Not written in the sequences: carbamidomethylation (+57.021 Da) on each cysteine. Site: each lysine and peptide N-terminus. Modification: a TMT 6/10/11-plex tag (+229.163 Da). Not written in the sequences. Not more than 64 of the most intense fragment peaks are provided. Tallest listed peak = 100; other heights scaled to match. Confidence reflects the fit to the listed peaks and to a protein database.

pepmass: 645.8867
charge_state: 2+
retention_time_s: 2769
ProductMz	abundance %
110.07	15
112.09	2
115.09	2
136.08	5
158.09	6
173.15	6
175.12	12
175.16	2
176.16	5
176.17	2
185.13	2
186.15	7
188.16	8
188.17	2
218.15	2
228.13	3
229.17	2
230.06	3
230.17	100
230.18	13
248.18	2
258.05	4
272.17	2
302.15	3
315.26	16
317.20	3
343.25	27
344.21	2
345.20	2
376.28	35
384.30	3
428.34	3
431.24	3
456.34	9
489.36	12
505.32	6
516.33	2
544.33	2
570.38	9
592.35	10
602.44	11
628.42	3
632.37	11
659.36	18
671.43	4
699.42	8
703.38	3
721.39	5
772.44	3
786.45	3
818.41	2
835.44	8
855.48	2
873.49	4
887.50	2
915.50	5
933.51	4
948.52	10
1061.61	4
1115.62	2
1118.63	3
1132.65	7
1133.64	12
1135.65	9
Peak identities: 376.28 is y1; 505.32 is y2; 592.35 is y3; 721.39 is y4; 835.44 is y5; 948.52 is y6; 343.25 is b1; 456.34 is b2; 570.38 is b3; 699.42 is b4; 786.45 is b5; 915.50 is b6; 703.38 is y4-H2O; 818.41 is y5-NH3; 315.26 is a1; 428.34 is a2; 671.43 is a4; 887.50 is a6; 230.17 is tag ion
Possible sequences:
1. LLNESEK - 99%
Modifications: only the fixed ones; Chemical formula: C51[13C]8H101N11[15N]2O18; Bond coverage: 6 of 6; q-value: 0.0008; Precursor neutral mass: 1289.759 Da; Order not shown by the fragments: none

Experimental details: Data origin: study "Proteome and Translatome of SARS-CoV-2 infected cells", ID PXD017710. Source organism: Homo sapiens. The protease used was trypsin. Fragmentation by HCD; spectra measured on Q Exactive HF.